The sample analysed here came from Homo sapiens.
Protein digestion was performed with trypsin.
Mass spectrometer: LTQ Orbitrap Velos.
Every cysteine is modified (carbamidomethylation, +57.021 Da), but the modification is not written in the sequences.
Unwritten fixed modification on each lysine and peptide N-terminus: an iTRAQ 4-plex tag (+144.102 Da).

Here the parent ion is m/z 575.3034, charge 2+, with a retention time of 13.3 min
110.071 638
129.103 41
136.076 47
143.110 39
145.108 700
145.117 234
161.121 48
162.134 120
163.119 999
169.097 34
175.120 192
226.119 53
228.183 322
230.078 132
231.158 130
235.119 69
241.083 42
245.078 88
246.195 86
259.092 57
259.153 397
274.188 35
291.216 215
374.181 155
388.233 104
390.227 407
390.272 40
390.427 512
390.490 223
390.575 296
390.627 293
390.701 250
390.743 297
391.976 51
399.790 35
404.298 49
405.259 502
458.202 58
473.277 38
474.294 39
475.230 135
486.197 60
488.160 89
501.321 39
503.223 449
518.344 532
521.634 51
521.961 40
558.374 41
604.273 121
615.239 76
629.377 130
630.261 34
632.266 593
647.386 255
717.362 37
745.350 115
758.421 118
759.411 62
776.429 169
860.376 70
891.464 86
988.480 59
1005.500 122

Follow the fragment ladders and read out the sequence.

The precursor appears at m/z 575.3034 with charge 2+; its neutral mass is 1148.592 Da.

y ladder, starting at 19.018 for water plus a proton, read from the C-terminus:
y1 291.216: +272.198 = K(+144.10)
y2 405.259: +114.043 = N
y3 518.344: +113.085 = L/I
y4 647.386: +129.042 = E
y5 776.429: +129.043 = E
y6 891.464: +115.035 = D
Interval from the last y ion to the full peptide (MH+): 258.14 = N with the terminal +144.10

b series (read from the N-terminus; start 1.007, a proton):
b1 259.153: +258.146 = N with the terminal +144.10
b2 374.181: +115.028 = D
b3 503.223: +129.042 = E
b4 632.266: +129.043 = E
b5 745.350: +113.084 = L/I
From: last b ion; to: whole peptide (MH+ - H2O); difference: 386.24 = a gap that fits K(+144.10) + N (order open)

Result: NDEELNK, 1148.592 Da (calculated). Caveat: nothing in these steps tells L from I.

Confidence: 0.99
Ion assignments: {"a1": 231.158, "b1": 259.153, "y1-NH3": 274.188, "y1": 291.216, "b2": 374.181, "y2-NH3": 388.233, "y2": 405.259, "a3": 475.230, "b3-NH3": 486.197, "y3-NH3": 501.321, "b3": 503.223, "y3": 518.344, "a4": 604.273, "b4-NH3": 615.239, "y4-H2O": 629.377, "b4": 632.266, "y4": 647.386, "b5": 745.350, "y5-H2O": 758.421, "y5": 776.429, "y6": 891.464}